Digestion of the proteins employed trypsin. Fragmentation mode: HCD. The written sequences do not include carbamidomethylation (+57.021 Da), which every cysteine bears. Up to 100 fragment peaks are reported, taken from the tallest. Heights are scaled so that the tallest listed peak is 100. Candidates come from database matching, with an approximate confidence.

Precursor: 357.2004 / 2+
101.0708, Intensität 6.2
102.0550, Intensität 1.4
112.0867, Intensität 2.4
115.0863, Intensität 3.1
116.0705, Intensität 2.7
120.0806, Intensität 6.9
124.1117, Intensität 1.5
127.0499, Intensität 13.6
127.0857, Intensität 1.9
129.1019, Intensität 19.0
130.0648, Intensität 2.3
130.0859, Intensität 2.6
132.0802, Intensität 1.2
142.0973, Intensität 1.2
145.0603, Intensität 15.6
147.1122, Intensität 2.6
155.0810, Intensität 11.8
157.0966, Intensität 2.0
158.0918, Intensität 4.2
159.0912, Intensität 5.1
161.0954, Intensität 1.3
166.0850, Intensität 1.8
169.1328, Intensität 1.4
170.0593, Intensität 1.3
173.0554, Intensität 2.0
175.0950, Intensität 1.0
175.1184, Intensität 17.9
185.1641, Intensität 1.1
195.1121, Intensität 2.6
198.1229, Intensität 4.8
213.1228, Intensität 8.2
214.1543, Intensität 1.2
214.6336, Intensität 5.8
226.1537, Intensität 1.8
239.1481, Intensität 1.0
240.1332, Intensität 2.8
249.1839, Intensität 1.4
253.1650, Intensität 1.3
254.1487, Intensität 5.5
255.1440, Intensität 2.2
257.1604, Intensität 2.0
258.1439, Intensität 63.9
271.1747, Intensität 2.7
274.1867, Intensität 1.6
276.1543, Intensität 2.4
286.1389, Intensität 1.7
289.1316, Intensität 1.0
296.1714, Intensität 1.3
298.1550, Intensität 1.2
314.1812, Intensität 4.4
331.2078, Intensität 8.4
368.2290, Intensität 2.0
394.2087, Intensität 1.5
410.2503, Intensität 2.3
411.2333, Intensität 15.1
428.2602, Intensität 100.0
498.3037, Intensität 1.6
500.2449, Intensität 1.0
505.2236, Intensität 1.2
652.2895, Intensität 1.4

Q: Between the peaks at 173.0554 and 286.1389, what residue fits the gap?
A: The peaks are 113.0835 apart, matching leucine or isoleucine (L/I) with residue mass 113.0841.

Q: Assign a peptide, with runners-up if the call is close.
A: DGIPGRV
Reliability: 0.90

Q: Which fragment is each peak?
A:
mz,ion
112.0867,immonium R-NH3
127.0857,internal PG-CO
145.0603,a(2)
155.0810,internal PG
173.0554,b(2)
214.6336,y(4)^2+
257.1604,y(2)-NH3
258.1439,a(3)
271.1747,y(5)^2+
274.1867,y(2)
286.1389,b(3)
314.1812,y(3)-NH3
331.2078,y(3)
410.2503,y(4)-H2O
411.2333,y(4)-NH3
428.2602,y(4)

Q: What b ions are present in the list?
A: b2 and b3.

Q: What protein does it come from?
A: Large ribosomal subunit protein uL2 (rplB, P42919), residues 72 to 78.

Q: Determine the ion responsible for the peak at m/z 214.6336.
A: m/z 214.6336 is identified as y(4)^2+, representing the last 4 residues (PGRV), charge 2+.

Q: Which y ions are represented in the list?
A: y2, y3, y4 and y5.